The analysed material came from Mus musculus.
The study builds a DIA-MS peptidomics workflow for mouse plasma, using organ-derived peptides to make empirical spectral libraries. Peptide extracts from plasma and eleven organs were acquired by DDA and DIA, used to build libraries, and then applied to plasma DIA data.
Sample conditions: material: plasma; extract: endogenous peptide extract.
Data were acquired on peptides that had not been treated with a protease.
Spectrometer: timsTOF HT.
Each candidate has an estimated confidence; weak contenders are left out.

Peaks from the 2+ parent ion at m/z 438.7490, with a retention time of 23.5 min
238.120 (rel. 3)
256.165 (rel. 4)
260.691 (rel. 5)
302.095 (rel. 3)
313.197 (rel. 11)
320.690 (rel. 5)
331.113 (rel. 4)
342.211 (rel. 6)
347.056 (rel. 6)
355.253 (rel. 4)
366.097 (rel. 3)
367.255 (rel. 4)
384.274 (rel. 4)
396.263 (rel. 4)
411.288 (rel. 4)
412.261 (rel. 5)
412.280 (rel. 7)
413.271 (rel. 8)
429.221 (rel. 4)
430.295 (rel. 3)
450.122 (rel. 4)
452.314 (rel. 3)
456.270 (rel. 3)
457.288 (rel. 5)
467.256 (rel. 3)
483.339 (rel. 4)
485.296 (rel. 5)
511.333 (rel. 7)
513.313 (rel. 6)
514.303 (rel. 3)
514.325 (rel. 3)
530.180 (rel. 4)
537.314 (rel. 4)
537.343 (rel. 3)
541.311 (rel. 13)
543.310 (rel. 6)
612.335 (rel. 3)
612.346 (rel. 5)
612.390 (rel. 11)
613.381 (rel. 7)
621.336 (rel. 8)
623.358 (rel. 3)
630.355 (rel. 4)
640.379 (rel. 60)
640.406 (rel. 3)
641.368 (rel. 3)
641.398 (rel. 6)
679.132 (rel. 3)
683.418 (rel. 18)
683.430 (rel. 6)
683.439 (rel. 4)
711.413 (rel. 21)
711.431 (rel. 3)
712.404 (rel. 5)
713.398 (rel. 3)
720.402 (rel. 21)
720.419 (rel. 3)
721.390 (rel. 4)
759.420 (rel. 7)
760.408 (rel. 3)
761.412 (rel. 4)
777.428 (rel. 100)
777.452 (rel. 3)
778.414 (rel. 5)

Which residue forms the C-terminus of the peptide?
F (phenylalanine).

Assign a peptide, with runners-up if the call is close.
VGVRVEAF, confident, 99%

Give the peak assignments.
256.165 is b3, 313.197 is int. GVR, 320.690 is b6++, 412.261 is b4, 483.339 is a5, 511.333 is b5, 621.336 is y5, 623.358 is b6-NH3, 640.379 is b6, 683.418 is a7, 711.413 is b7, 720.402 is y6, 759.420 is y7-H2O, 760.408 is y7-NH3, 777.428 is y7

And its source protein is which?
Acetyl-coenzyme A thioesterase (Acot12, Q9DBK0), residues 262 to 269.

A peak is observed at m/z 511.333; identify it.
The peak at m/z 511.333 belongs to b5, i.e. the first 5 residues (VGVRV), charge 1+.

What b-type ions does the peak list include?
b3, b4, b5, b6 and b7.